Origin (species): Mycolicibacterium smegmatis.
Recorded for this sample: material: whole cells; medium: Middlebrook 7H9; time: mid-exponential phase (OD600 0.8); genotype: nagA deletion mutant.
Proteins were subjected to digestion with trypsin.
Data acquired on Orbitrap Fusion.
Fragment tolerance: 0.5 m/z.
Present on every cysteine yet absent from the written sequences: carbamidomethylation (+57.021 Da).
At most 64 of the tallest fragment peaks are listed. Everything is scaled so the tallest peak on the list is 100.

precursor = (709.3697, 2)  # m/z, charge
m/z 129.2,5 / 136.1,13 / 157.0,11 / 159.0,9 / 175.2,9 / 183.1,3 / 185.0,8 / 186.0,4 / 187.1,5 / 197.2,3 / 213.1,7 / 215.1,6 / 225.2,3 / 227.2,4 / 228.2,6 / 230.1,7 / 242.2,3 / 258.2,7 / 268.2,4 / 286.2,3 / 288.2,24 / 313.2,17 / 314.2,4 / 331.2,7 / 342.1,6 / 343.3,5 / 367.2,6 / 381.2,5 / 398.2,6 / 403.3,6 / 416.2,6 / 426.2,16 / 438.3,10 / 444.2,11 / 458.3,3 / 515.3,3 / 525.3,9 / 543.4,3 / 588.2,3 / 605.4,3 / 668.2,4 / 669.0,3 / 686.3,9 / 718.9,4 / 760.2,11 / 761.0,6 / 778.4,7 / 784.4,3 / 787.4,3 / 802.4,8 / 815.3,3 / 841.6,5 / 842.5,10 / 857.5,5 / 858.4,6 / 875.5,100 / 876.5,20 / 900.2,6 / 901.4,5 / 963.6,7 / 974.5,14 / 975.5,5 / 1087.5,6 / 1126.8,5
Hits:
1. TGATLVPPYDDLR: 99%
Elemental formula: C63H100N16O21; Theoretical neutral mass: 1416.7249 Da; Matched intensity: 61%; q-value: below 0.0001; Protein: L-threonine dehydratase (ilvA, I7FDH8); Protein positions: 157-169; Species: Mycolicibacterium smegmatis; Measured neutral mass: 1416.725 Da; Stretches of unproven order: T1-G2, P8-D10
Peak annotations: 136.1 -> imm. Y; 157.0 -> y1-H2O+; 159.0 -> b2+; 175.2 -> y1+; 230.1 -> b3+; 288.2 -> y2+; 313.2 -> b4-H2O+; 331.2 -> b4+; 403.3 -> y3+; 416.2 -> a5+; 426.2 -> b5-H2O+; 438.3 -> y7++; 444.2 -> b5+; 515.3 -> a6+; 525.3 -> b6-H2O+; 543.4 -> b6+; 778.4 -> y6+; 857.5 -> y7-H2O+; 858.4 -> y7-NH3+; 875.5 -> y7+; 876.5 -> y7+ isotope; 974.5 -> y8+; 975.5 -> y8+ isotope; 1087.5 -> y9+